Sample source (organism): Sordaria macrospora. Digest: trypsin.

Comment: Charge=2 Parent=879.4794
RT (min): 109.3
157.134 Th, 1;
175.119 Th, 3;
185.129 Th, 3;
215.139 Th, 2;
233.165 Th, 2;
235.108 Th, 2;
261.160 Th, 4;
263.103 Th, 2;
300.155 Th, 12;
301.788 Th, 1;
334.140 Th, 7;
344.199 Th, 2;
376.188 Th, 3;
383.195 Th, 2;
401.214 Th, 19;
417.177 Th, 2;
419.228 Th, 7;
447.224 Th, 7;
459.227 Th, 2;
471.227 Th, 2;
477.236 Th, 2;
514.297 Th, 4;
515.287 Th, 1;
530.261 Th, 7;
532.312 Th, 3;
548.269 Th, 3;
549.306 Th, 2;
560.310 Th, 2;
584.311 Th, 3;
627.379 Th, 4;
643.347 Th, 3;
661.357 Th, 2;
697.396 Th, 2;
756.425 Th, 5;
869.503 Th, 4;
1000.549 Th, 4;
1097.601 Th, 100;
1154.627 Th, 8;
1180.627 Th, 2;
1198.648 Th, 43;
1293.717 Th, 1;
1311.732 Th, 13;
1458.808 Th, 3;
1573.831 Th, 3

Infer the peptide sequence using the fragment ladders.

Converting the precursor at m/z 879.4794 (2+) to neutral mass gives 1756.944 Da.

Beginning at water plus a proton (19.018), read the y ions from the C-terminus:
y1 175.119: +156.101 = R
y3 401.214: +226.095 = perhaps E + P (order unknown)
y4 514.297: +113.083 = L/I
y5 627.379: +113.082 = L/I
y6 756.425: +129.046 = E
y7 869.503: +113.078 = L/I
y8 1000.549: +131.046 = M
y9 1097.601: +97.052 = P
y10 1198.648: +101.047 = T
y11 1311.732: +113.084 = L/I
y12 1458.808: +147.076 = F
y13 1573.831: +115.023 = D
What remains between the final y ion and the whole peptide (MH+)? 184.12 = perhaps A + L/I (order unknown)

b ions, from the N-terminus, starting at a proton (1.007):
b2 185.129: +184.122 = perhaps A + L/I (order unknown)
b3 300.155: +115.026 = D
b4 447.224: +147.069 = F
b5 560.310: +113.086 = L/I
b6 661.357: +101.047 = T

Partial sequence: (184.122 Da)DFLTPMLELL(226.095 Da)R. Read L as L or I.

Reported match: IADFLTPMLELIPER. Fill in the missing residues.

Gap 184.122 -> IA (184.121)
Gap 226.095 -> PE (226.095)
Total: 1756.943 Da calculated, 1756.944 Da from the precursor.

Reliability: 99%
Fragment assignments:
ion	m/z
a2	157.13
y1	175.12
b2	185.13
internal-LT	215.14
internal-FL-28	233.17
internal-DF-28	235.11
internal-FL	261.16
internal-DF	263.10
b3	300.16
internal-ADF	334.14
internal-DFL	376.19
y3	401.21
a4	419.23
b4	447.22
internal-PMLE	471.23
internal-DFLT	477.24
y4	514.30
a5	532.31
y9(2+)	549.31
b5	560.31
internal-PMLEL	584.31
y5	627.38
b6-18	643.35
b6	661.36
internal-PMLELI	697.40
y6	756.43
y7	869.50
y8	1000.55
y9	1097.60
y10-18	1180.63
y10	1198.65
y11-18	1293.72
y11	1311.73
y12	1458.81
y13	1573.83